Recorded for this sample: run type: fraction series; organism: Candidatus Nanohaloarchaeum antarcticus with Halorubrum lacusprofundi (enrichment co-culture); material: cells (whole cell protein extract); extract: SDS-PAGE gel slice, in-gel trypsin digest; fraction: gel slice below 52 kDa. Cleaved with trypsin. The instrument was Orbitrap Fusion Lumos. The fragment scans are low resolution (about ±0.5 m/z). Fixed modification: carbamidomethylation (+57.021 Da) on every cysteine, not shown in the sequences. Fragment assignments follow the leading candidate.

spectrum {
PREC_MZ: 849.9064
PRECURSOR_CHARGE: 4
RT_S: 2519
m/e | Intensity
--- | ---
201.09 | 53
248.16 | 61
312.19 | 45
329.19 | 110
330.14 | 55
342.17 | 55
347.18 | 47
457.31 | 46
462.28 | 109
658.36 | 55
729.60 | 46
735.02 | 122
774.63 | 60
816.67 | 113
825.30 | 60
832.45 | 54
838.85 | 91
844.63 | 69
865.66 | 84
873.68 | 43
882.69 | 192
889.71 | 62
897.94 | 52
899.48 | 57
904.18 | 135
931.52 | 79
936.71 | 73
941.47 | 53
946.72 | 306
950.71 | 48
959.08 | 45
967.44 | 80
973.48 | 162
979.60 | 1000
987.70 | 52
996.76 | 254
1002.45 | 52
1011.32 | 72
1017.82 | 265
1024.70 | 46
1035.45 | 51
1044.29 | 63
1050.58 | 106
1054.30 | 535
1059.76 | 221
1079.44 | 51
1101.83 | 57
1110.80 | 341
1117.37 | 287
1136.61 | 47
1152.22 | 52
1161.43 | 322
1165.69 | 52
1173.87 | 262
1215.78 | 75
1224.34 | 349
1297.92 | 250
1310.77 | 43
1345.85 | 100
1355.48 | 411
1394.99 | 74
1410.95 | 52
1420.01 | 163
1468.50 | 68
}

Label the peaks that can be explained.
1035.45 → y(10)
1136.61 → y(11)
889.71 → y(16)++
1002.45 → y(18)++
1059.76 → y(19)++
1117.37 → y(20)++
1173.87 → y(21)++
1224.34 → y(22)++
1297.92 → y(23)++
865.66 → y(23)+++
1355.48 → y(24)++
904.18 → y(24)+++
1420.01 → y(25)++
1468.50 → y(26)++
979.60 → y(26)+++
1017.82 → y(27)+++
248.16 → b(2)
347.18 → b(3)
462.28 → b(4)
329.19 → b(3)-H2O
816.67 → y(22)+++ or y(15)-NH3++
1050.58 → y(19)-H2O++ or y(28)+++

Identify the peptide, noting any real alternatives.
CSVDPEDFTLDNLLERLENTGSTMRGEAVK (firm)

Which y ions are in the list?
y10, y11, y16, y18, y19, y20, y21, y22, y23, y24, y25, y26 and y27.

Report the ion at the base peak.
For m/z 979.60, the assignment is y(26)+++: the last 26 residues (PEDFTLDNLLERLENTGSTMRGEAVK), charge 3+.

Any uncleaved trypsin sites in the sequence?
Missed after R16 and R25; count 2.

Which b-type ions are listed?
b2, b3 and b4.